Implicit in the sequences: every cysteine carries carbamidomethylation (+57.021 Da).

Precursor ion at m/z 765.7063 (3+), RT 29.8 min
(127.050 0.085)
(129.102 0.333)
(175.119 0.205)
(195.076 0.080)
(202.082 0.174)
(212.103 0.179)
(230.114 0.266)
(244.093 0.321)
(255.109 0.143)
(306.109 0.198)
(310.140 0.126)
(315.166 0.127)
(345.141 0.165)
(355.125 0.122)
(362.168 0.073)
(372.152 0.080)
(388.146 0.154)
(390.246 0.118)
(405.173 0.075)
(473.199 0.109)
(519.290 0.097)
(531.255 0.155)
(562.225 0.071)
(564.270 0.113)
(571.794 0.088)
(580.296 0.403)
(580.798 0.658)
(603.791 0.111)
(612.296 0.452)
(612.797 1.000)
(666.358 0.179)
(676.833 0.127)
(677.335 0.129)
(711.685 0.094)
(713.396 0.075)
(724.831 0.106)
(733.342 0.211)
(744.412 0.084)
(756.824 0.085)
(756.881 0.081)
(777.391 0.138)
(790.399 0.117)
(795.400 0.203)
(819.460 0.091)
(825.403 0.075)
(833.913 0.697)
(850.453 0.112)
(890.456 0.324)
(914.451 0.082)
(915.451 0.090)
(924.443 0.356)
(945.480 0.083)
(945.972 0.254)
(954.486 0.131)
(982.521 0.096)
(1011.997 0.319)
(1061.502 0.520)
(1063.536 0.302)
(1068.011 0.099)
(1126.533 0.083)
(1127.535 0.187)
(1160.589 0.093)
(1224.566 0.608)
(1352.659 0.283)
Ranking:
1. (+43.01)-TQDQISNIKYHEEFEKSR (99%)
Modified residues: carbamylation on the N-terminus
Elemental formula: C98H151N29O35
Calculated mass: 2294.0927 Da
Mass error: +1.9 ppm
Explained intensity: 48%
From protein: LIM and SH3 domain protein 1 (LASP1, Q14847)
Protein positions: 113-130
Explained peaks: 175.119 y1, 202.082 internal-SN, 244.093 internal-QD, 255.109 b2-H2O, 315.166 internal-ISN, 372.152 internal-QDQ, 388.146 b3, 390.246 y3, 519.290 y4, 531.255 y8²⁺, 666.358 y5, 676.833 y10²⁺, 677.335 b11-H2O²⁺, 777.391 y6-H2O, 790.399 y12²⁺, 795.400 y6, 825.403 y13-NH3²⁺, 833.913 y13²⁺, 890.456 y14²⁺, 924.443 y7, 945.480 y15-H2O²⁺, 945.972 y15-NH3²⁺, 954.486 y15²⁺, 1011.997 y16²⁺, 1061.502 y8, 1224.566 y9, 1352.659 y10

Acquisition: Species of origin: Homo sapiens. Recorded for this sample: clinical group: histologically normal; time: adult; material: natural killer cells; extract: basic reversed-phase peptide fractionation; method: basic reversed-phase fractionation, LTQ Orbitrap Elite; fraction: 23. Digestion protease: trypsin. The technique used to fragment the peptides was HCD.